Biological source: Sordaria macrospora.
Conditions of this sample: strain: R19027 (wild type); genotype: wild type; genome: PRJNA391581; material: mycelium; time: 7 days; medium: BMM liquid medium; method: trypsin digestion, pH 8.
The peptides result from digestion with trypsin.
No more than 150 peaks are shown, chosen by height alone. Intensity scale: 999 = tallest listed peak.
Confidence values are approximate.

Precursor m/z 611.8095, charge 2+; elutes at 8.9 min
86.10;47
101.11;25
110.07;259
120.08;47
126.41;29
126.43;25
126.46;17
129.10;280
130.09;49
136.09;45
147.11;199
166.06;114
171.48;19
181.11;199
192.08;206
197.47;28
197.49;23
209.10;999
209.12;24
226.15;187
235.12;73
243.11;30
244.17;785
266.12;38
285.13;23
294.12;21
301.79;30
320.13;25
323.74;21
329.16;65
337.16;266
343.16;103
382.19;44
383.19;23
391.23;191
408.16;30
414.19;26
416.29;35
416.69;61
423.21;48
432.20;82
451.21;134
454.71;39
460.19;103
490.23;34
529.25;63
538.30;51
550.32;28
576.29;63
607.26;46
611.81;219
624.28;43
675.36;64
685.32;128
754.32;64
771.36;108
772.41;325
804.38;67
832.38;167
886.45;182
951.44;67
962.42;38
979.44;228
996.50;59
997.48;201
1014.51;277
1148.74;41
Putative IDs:
1. AHQNPHFFPK: firm, 99%
Modifications: none | Intensity explained: 81% | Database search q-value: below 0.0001 | Protein: Carbonic anhydrase (cas1, C1L335) | Location: 22-31 | Organism: Sordaria macrospora | Measured neutral mass: 1221.604 Da
Assigned peaks: 147.11 (y1), 244.17 (y2), 391.23 (y3), 538.30 (y4), 675.36 (y5), 772.41 (y6), 886.45 (y7), 1014.51 (y8), 576.29 (y9++), 209.10 (b2), 337.16 (b3), 451.21 (b4), 685.32 (b6), 343.16 (b6++), 832.38 (b7), 416.69 (b7++), 979.44 (b8), 490.23 (b8++), 129.10 (y1-H2O), 130.09 (y1-NH3), 226.15 (y2-H2O), 997.48 (y8-NH3), 320.13 (b3-NH3), 962.42 (b8-NH3), 181.11 (a2), 804.38 (a7), 611.81 (prec++), 235.12 (int. PH), 243.11 (int. QN), 266.12 (int. HQ), 285.13 (int. HF), 382.19 (int. PHF), 432.20 (int. HFF), 529.25 (int. PHFF), 101.11 (K immonium), 110.07 (H immonium), 120.08 (F immonium), 383.19 (int. PHF M+1)